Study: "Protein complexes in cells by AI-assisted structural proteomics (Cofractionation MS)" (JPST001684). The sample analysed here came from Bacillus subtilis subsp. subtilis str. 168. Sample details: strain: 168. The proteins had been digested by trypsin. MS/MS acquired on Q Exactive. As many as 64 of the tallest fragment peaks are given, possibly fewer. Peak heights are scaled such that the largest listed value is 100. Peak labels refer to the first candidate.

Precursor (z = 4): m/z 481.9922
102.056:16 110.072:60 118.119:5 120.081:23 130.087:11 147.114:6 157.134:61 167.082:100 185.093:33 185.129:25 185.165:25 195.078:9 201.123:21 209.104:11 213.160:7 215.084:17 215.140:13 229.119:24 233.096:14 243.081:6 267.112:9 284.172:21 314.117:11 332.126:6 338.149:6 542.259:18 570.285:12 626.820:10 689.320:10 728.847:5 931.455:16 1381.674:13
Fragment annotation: 147.114 = y1 +K, 284.172 = y2 +H, 542.259 = y4 +EE, 689.320 = y5 +F, 931.455 = y7 +EL, 570.285 = y9²⁺ +AH, 626.820 = y10²⁺ +I, 1381.674 = y11 +E, 332.126 = b3 +EMA, 130.087 = y1-NH3, 243.081 = b2-H2O, 314.117 = b3-H2O, 102.056 = a1, 233.096 = a2, 157.134 = internal AL-CO, 185.129 = internal AL, 185.165 = internal LV-CO, 201.123 = internal VE-CO, 209.104 = internal AH, 213.160 = internal LV, 229.119 = internal VE, 110.072 = Imm-H, 120.081 = Imm-F
Top candidate: EMALVEIAHELFEEHK
Confidence in the match: near certain, 99%
Calculated monoisotopic mass: 1923.9400 Da
Explained intensity: 68%
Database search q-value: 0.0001
Protein match: DNA-directed RNA polymerase subunit delta (rpoE, P12464)
Protein positions: 13-28
Residues the ladder does not order: E1-A3, L4-V5, A8-H9, E10-L11